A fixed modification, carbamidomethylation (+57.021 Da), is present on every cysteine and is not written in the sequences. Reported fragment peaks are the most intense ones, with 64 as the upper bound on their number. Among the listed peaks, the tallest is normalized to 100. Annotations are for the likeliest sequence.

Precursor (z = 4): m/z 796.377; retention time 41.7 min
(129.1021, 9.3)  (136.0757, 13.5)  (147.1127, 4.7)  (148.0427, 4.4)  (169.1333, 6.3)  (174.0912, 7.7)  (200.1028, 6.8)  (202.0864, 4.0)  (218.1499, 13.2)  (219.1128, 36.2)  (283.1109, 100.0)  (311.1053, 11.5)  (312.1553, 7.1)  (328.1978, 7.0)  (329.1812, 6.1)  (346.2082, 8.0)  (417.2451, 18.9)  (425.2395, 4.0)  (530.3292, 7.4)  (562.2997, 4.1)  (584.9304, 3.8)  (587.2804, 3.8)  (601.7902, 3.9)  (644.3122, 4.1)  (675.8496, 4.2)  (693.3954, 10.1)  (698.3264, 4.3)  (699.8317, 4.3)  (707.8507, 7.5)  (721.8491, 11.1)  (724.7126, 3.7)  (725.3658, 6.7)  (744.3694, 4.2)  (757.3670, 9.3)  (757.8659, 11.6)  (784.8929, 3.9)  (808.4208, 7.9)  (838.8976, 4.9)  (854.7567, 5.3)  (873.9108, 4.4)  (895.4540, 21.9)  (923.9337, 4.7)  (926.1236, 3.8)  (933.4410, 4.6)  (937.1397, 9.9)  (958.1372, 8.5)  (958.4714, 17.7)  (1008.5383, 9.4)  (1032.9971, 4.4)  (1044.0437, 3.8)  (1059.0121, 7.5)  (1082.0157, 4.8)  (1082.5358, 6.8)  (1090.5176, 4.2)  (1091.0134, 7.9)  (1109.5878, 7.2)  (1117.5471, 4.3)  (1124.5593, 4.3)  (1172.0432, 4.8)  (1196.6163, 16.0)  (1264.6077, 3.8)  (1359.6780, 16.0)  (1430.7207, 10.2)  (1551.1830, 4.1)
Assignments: y1 = 147.1127, y2 = 218.1499, y3 = 346.2082, y4 = 417.2451, y5 = 530.3292, y6 = 693.3954, y7 = 808.4208, y8 = 895.4540, y9 = 1008.5383, y10 = 1109.5878, y11 = 1196.6163, y12 = 1359.6780, y13 = 1430.7207, y20++ = 1082.5358, y26+++ = 958.1372, b2 = 311.1053, b15+++ = 584.9304, y1-H2O = 129.1021, y3-H2O = 328.1978, y3-NH3 = 329.1812, a2 = 283.1109, int AQ = 200.1028, int PVD = 312.1553, int PVDL = 425.2395, int PVDLH = 562.2997, immonium Y = 136.0757, y26+++ isotope = 958.4714
Rank 1: M[+15.9949]YPVDLHM[+15.9949]HTVASTHAYSTLSDYIAQAK
Estimated probability: 0.99
Modified residues: oxidation on M1 and oxidation on M8
Molecular formula: C140H212N36O45S2
Calculated mass: 3181.4849 Da
Bond coverage: 15 of 27
Source protein: Probable phosphatase YcdX (ycdX, Q8X9J6)
Protein positions: 1-28
Precursor neutral mass: 3181.479 Da

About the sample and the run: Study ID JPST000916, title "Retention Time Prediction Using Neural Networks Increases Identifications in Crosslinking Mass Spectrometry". The sample comes from Escherichia coli. Conditions of this sample: material: Fanconi anaemia monoubiquitin ligase complex; extract: SCX fractionation; fraction: SCX 25 to 28. Cleaved with trypsin. Note that the instrument was Q Exactive.